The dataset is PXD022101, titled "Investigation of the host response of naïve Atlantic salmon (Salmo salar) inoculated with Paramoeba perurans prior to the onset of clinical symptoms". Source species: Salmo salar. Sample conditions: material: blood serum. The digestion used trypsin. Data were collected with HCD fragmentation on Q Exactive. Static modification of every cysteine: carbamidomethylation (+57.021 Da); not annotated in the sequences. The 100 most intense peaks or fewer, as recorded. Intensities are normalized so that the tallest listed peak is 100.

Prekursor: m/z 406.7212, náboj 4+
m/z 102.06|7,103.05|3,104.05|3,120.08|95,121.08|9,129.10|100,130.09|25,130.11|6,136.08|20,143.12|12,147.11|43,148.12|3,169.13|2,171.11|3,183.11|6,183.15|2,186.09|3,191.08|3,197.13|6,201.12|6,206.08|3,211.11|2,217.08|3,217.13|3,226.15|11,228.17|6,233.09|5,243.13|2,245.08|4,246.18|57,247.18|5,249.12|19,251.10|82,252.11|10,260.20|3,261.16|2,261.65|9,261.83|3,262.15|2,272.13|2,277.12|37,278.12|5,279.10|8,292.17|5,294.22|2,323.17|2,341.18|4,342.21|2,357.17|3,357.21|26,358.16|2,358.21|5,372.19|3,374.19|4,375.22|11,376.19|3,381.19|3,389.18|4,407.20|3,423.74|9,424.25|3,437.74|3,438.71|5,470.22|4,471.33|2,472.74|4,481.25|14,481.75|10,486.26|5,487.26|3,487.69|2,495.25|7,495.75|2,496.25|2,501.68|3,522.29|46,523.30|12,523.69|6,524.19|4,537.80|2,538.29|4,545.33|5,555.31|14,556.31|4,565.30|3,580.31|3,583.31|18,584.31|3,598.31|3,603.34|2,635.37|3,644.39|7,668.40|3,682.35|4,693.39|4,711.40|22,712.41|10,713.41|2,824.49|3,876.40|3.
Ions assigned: 147.11 = y1+; 246.18 = y2+; 375.22 = y3+; 522.29 = y4+; 261.65 = y4++; 635.37 = y5+; 279.10 = b2+; 374.19 = b6++; 876.40 = b7+; 438.71 = b7++; 495.25 = b8++; 129.10 = y1-H2O+; 130.09 = y1-NH3+; 228.17 = y2-H2O+; 357.21 = y3-H2O+; 389.18 = b3-H2O+; 251.10 = a2+; 217.08 = internal DE-CO; 226.15 = internal KP; 243.13 = internal EL; 245.08 = internal DE; 249.12 = internal FE-CO; 261.16 = internal IF; 277.12 = internal FE; 292.17 = internal YK; 341.18 = internal PKD; 358.16 = internal DEL; 376.19 = internal FEV; 470.22 = internal PKDE; 486.26 = internal KDEL; 583.31 = internal PKDEL; 102.06 = immonium E; 120.08 = immonium F; 136.08 = immonium Y; 121.08 = immonium F isotope; 130.11 = y1-H2O+ isotope; 148.12 = y1+ isotope; 247.18 = y2+ isotope; 252.11 = a2+ isotope; 262.15 = y4++ isotope; 278.12 = internal FE isotope; 358.21 = y3-H2O+ isotope; 495.75 = b8++ isotope; 496.25 = b8++ 2nd isotope; 523.30 = y4+ isotope; 584.31 = internal PKDEL isotope
First choice: DYKPKDELIFEVK
Reliability: confident
Close rivals: n/a
Mods: none; Formula: C76H118N16O23; Monoisotopic mass: 1622.8556 Da; Intensity explained: 75%; Bond coverage: 8 of 12; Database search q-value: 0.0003; Protein: Complement C5 isoform X1 (c5, A0A1S3PRG9); Protein positions: 585-597; Neutral mass: 1622.856 Da; Stretches of unproven order: D1-Y2, K3-D6